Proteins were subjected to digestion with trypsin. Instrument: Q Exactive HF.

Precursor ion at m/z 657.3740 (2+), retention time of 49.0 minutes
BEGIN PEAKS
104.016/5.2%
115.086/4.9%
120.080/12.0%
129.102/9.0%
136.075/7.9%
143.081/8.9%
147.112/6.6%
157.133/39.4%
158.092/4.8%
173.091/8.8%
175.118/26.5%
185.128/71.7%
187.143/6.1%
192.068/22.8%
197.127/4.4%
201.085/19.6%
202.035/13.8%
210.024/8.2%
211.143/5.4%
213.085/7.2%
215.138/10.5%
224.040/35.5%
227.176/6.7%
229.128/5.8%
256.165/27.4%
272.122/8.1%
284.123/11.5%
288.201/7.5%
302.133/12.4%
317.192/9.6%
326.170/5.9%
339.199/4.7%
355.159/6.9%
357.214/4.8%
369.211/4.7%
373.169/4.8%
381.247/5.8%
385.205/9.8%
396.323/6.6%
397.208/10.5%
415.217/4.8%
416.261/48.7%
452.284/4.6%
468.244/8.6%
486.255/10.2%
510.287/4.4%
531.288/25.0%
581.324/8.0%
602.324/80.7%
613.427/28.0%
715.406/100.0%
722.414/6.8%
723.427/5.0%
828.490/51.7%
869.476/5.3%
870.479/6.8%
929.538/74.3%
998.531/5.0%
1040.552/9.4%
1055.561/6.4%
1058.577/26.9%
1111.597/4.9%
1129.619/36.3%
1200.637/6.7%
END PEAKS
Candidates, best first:
1. LAAETLLADVAAR (confidence 99%)
Matched intensity: 74%
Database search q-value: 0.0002
Precursor neutral mass: 1312.733 Da
Stretches of unproven order: L1-A2
Peak labels: AA-CO internal at 115.09 | AA internal at 143.08 | a2 at 157.13 | y1-NH3 at 158.09 | AE-CO internal at 173.09 | y1 at 175.12 | b2 at 185.13 | TL-CO internal at 187.14 | TL-H2O internal at 197.13 | AE internal at 201.09 | TL internal at 215.14 | LL internal at 227.18 | y2-NH3 at 229.13 | b3 at 256.17 | AAE internal at 272.12 | AET-H2O internal at 284.12 | AET internal at 302.13 | y3 at 317.19 | a4 at 357.21 | AAET internal at 373.17 | b4 at 385.21 | AETL internal at 415.22 | y4 at 416.26 | b5-H2O at 468.24 | b5 at 486.26 | y5 at 531.29 | b6-H2O at 581.32 | y6 at 602.32 | y7 at 715.41 | y8 at 828.49 | y9 at 929.54 | y10 at 1058.58 | y11-H2O at 1111.60 | y11 at 1129.62